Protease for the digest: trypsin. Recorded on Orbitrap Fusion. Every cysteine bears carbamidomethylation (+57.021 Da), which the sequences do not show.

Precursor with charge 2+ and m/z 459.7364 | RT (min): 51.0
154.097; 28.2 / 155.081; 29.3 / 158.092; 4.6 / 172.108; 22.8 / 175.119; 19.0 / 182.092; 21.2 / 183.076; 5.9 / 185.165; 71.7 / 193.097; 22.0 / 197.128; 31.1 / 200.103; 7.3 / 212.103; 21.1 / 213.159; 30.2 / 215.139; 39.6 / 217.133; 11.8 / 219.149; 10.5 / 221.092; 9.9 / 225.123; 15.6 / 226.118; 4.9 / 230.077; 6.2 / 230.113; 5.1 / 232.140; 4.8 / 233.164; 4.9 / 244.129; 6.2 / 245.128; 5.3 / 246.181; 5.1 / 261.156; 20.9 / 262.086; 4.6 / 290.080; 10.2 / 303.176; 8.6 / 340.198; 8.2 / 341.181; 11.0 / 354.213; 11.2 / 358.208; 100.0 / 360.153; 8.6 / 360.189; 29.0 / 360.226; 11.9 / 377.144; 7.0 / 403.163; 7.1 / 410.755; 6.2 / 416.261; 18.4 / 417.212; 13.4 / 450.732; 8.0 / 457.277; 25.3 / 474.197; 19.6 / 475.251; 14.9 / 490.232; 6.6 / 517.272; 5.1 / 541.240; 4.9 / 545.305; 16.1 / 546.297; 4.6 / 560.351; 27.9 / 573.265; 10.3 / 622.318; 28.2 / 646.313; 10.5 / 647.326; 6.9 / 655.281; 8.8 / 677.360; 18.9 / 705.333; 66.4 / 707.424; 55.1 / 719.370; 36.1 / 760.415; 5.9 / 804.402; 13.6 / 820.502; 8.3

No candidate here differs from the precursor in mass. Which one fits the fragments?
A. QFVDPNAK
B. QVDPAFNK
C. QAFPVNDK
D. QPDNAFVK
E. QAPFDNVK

Best fit: E
In terms of matched b and y ions, the counts are 1 for A, 1 for B, 4 for C, 2 for D and 7 for E.

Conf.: very strong
What each peak is: 172.108 [a2] | 182.092 [b2-H2O] | 183.076 [b2-NH3] | 200.103 [b2] | 246.181 [y2] | 360.189 [y6^2] | 360.226 [y3] | 450.732 [parent-H2O^2] | 475.251 [y4] | 541.240 [b5-H2O] | 622.318 [y5] | 655.281 [b6-H2O] | 719.370 [y6]